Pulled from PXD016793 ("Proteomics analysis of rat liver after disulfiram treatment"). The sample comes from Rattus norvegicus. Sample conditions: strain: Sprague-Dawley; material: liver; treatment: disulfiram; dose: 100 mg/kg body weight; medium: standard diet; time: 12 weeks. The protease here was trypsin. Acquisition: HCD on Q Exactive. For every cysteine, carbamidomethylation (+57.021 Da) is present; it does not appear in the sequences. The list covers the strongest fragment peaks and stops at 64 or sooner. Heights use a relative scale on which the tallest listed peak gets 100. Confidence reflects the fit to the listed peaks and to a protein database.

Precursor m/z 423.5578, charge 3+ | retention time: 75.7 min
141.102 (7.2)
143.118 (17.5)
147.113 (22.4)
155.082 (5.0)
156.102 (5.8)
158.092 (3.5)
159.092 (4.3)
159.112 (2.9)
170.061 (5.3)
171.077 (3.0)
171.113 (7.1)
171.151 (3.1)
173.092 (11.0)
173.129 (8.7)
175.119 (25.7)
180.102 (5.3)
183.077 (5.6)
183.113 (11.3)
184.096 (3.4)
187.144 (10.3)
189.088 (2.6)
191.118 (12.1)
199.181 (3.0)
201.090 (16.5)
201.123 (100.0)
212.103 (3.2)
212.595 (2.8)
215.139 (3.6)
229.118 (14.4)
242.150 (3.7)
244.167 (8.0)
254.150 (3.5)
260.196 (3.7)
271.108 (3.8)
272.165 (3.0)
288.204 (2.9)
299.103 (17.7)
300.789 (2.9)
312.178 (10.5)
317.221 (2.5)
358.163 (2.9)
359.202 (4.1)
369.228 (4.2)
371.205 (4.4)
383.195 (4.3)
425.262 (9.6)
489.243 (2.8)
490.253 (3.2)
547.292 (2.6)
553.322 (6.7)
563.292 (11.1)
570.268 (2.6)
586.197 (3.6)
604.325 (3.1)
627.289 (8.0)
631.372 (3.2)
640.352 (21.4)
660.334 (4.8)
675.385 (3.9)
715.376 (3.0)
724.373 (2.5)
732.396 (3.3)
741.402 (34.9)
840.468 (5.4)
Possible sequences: {"DLEAVTSQLHR": 0.99}
Mods: none
Molecular formula: C53H89N17O19
Monoisotopic mass: 1267.6521 Da
Intensity explained: 51%
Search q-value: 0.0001
Protein: Coiled-coil domain-containing protein 167 (Ccdc167, A0ABK0M027)
Location: 28-38
Protein's organism: Rattus norvegicus
Order not shown by the fragments: D1-L2
Peaks accounted for: 143.118: AV-CO internal, 158.092: y1-NH3, 171.077: TS-H2O internal, 171.113: AV internal, 175.119: y1, 189.088: TS internal, 201.123: a2, 229.118: b2, 242.150: QL internal, 312.178: y2, 358.163: b3, 371.205: y6++, 425.262: y3, 553.322: y4, 640.352: y5, 724.373: y6-NH3, 741.402: y6, 840.468: y7